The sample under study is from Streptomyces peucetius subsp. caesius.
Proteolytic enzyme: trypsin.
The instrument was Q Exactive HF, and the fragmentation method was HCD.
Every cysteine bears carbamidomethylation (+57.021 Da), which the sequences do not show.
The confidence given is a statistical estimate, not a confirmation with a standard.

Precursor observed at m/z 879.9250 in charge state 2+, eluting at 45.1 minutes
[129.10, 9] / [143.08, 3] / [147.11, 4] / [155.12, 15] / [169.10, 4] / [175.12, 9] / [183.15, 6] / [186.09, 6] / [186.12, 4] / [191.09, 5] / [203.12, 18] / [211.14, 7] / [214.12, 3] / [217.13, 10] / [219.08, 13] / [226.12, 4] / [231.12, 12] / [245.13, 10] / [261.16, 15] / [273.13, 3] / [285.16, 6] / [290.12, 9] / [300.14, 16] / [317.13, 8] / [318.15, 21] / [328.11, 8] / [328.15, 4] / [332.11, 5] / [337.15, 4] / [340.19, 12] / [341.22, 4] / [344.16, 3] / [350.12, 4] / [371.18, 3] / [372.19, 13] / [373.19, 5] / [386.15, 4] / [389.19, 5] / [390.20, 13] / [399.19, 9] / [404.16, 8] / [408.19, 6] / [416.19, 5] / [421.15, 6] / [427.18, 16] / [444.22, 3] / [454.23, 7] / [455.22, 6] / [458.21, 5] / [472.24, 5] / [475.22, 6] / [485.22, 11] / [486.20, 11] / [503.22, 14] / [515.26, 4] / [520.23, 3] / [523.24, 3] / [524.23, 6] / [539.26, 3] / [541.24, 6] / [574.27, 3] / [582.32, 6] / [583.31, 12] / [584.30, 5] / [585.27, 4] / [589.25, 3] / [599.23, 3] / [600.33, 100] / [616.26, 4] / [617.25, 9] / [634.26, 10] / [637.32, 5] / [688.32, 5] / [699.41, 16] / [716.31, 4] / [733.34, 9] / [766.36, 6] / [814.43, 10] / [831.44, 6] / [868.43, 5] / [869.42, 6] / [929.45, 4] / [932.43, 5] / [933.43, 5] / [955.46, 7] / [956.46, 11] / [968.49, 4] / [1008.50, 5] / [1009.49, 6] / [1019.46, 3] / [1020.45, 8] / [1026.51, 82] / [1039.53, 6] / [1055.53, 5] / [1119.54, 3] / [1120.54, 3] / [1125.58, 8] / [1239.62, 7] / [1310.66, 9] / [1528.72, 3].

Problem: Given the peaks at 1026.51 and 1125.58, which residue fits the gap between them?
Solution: The residue matching the gap of 99.07 is valine (V), residue mass 99.07.

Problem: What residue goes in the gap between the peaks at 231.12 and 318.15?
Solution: The observed gap, 87.03, agrees with the residue mass of serine (S), 87.03.

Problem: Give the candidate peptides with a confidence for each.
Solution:
* VMSMANVPDDVPIENK | 99%

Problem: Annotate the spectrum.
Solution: 129.10 [y1-H2O] | 147.11 [y1] | 183.15 [internal PI-CO] | 186.09 [internal AN] | 186.12 [internal NV-CO] | 191.09 [internal MS-CO] | 203.12 [a2] | 211.14 [internal PI] | 214.12 [internal NV] | 219.08 [internal MS] | 231.12 [b2] | 261.16 [y2] | 290.12 [internal SMA] | 300.14 [b3-H2O] | 317.13 [internal MAN] | 318.15 [b3] | 332.11 [internal MSM-H2O] | 340.19 [internal PIE] | 350.12 [internal MSM] | 372.19 [y3-H2O] | 390.20 [y3] | 404.16 [internal SMAN] | 416.19 [internal MANV] | 427.18 [internal VPDD] | 454.23 [internal PIEN] | 520.23 [b5] | 582.32 [y5-H2O] | 583.31 [y5-NH3] | 600.33 [y5] | 616.26 [b6-H2O] | 617.25 [b6-NH3] | 634.26 [b6] | 637.32 [internal PDDVPI] | 699.41 [y6] | 716.31 [b7-NH3] | 733.34 [b7] | 814.43 [y7] | 1008.50 [y9-H2O] | 1009.49 [y9-NH3] | 1026.51 [y9] | 1125.58 [y10] | 1239.62 [y11] | 1310.66 [y12]